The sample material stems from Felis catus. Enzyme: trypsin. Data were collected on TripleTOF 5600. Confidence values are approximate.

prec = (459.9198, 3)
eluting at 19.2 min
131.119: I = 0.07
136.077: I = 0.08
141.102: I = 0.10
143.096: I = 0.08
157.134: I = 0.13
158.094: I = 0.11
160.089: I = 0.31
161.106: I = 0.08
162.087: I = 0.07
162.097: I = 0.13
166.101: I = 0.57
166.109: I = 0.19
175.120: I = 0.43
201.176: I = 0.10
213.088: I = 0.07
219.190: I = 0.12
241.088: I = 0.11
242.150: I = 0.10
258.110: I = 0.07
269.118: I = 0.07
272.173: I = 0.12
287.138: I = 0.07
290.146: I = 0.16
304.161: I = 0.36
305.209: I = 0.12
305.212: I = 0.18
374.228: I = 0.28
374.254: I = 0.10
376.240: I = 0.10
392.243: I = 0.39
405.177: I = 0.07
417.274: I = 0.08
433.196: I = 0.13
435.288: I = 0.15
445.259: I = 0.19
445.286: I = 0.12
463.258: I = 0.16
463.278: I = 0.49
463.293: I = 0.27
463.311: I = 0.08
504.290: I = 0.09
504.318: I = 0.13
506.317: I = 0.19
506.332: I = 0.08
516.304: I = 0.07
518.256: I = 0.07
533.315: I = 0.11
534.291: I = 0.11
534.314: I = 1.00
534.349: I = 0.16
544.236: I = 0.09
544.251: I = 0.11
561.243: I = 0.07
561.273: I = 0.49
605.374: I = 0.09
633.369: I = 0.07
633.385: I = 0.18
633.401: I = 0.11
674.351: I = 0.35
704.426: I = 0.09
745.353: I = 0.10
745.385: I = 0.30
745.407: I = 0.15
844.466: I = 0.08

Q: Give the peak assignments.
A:
- 158.094: y1-NH3
- 175.120: y1
- 242.150: internal LQ
- 258.110: internal QE
- 287.138: y2-NH3
- 304.161: y2
- 305.212: cleaved tag
- 392.243: b1
- 433.196: y3
- 435.288: a2
- 463.278: b2
- 506.317: a3
- 516.304: b3-H2O
- 534.314: b3
- 544.236: y4-NH3
- 561.273: y4
- 633.385: b4
- 674.351: y5
- 704.426: b5
- 745.385: y6
- 844.466: y7

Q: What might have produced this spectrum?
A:
#1 (itraq8)-SAAVALQEER	0.90

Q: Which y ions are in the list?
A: y1, y2, y3, y4, y5, y6 and y7.

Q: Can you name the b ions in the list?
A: b1, b2, b3, b4 and b5.

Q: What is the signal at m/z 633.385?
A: At m/z 633.385: b4, corresponding to the first 4 residues (SAAV), charge 1+.